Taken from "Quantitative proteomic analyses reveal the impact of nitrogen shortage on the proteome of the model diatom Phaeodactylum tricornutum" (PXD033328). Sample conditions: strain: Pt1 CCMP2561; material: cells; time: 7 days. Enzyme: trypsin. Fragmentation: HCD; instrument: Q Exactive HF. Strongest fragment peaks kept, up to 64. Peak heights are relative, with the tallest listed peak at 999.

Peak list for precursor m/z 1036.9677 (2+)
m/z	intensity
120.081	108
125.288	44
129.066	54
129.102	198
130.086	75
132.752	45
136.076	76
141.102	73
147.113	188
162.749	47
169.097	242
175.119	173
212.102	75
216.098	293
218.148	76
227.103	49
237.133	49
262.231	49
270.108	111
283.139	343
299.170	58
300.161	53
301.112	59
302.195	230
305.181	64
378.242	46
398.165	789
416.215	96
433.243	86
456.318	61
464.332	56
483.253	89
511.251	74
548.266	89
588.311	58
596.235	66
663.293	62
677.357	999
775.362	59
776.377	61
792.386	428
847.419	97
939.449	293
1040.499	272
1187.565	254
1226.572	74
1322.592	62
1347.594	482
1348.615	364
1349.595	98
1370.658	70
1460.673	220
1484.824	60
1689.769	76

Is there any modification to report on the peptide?
Yes. To be listed: carbamidomethylation on C8 and deamidation on N12.

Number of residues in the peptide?
The peptide has 19 residues.

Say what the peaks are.
120.081 -> F immonium, 141.102 -> int PA-CO, 169.097 -> int PA, 175.119 -> y(1), 212.102 -> int NP, 216.098 -> b(2), 283.139 -> int NPA, 301.112 -> int AND, 398.165 -> int PAND, 511.251 -> int PANDI, 596.235 -> b(6)-NH3, 677.357 -> y(7), 775.362 -> y(8)-NH3, 792.386 -> y(8), 939.449 -> y(9), 1040.499 -> y(10), 1187.565 -> y(11), 1347.594 -> y(12), 1460.673 -> y(13), 1689.769 -> y(15)

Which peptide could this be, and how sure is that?
* TNPANDIC(cam)FTFN(deam)GTTSGVR (0.99)

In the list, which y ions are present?
y1, y7, y8, y9, y10, y11, y12, y13 and y15.

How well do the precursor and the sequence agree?
Computed m/z 1036.9707, giving -2.9 ppm error.

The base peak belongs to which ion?
It is y(7) at m/z 677.357: the last 7 residues (GTTSGVR), charge 1+.

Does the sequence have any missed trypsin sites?
It has none.